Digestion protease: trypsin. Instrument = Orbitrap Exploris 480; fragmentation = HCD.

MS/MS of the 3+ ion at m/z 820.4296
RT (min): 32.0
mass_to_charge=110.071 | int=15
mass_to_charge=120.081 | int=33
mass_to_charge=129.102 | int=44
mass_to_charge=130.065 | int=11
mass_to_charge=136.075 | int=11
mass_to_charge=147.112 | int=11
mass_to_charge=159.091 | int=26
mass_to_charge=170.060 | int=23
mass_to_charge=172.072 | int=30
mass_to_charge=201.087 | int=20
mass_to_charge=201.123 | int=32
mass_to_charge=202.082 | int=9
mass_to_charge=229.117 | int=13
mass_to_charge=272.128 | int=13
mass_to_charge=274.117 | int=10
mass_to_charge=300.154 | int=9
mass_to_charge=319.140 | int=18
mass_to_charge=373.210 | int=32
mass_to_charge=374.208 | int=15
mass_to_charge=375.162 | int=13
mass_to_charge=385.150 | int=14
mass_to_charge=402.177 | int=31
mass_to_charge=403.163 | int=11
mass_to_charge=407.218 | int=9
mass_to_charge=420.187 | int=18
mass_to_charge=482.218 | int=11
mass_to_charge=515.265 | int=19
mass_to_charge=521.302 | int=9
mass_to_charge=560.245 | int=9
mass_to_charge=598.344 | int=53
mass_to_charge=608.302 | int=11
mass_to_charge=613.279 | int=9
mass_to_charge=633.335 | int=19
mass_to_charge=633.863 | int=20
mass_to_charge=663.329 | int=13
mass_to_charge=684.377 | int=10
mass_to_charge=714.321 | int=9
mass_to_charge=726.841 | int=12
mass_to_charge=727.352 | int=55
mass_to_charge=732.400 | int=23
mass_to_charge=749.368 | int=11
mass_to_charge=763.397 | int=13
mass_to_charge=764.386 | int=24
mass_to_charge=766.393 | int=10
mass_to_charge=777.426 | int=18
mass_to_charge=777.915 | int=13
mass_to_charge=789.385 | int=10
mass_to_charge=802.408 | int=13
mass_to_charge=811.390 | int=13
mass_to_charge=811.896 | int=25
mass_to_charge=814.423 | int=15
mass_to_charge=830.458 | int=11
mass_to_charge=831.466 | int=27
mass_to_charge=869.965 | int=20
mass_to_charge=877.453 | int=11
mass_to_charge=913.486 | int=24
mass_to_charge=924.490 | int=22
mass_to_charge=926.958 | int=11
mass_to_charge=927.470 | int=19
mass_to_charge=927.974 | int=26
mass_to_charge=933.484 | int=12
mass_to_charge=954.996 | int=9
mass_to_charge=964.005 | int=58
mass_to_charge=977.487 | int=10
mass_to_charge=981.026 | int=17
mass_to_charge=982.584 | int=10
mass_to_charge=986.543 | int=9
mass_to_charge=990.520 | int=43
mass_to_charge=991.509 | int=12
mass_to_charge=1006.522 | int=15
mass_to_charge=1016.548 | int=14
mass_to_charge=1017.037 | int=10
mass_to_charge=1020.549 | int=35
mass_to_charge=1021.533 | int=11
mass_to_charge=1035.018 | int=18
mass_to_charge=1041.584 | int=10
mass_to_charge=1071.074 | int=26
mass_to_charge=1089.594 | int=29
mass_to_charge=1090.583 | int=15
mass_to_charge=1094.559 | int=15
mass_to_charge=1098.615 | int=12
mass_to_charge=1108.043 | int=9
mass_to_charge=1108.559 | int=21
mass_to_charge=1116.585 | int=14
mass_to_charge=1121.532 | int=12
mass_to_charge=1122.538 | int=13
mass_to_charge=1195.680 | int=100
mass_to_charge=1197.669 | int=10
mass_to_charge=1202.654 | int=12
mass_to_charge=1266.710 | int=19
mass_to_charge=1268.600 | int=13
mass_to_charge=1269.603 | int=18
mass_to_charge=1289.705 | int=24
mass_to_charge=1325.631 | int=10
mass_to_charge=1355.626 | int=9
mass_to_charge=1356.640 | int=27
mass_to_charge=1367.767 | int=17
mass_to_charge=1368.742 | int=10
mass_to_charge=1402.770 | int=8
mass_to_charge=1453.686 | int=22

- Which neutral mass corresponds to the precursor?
  By the relation M = (m/z − 1.00728) × 3, M is 2458.267 Da.

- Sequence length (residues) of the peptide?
  Length: 23 residues.

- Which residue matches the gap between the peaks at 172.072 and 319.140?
  A difference of 147.068 is observed; it matches phenylalanine (F), residue mass 147.068.

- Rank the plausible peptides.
  * GNFTITSGQWTAPGPIVVTNRDK - 99%

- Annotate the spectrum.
  120.08 imm(F) | 129.10 y1-H2O | 147.11 y1 | 159.09 imm(W) | 172.07 b2 | 319.14 b3 | 402.18 b4-H2O | 403.16 b4-NH3 | 420.19 b4 | 515.27 b5-H2O | 521.30 y9++ | 598.34 y11++ | 633.34 y5 | 633.86 y12++ | 732.40 y6 | 777.43 y14++ | 814.42 prec-H2O+++ | 831.47 y7 | 869.97 y16++ | 913.49 y17++ | 955.00 y18-H2O++ | 964.01 y18++ | 1020.55 y19++ | 1071.07 y20++ | 1098.62 y10 | 1195.68 y11 | 1266.71 y12 | 1367.77 y13

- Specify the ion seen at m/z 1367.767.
  m/z 1367.767 is identified as y13, representing the last 13 residues (TAPGPIVVTNRDK), charge 1+.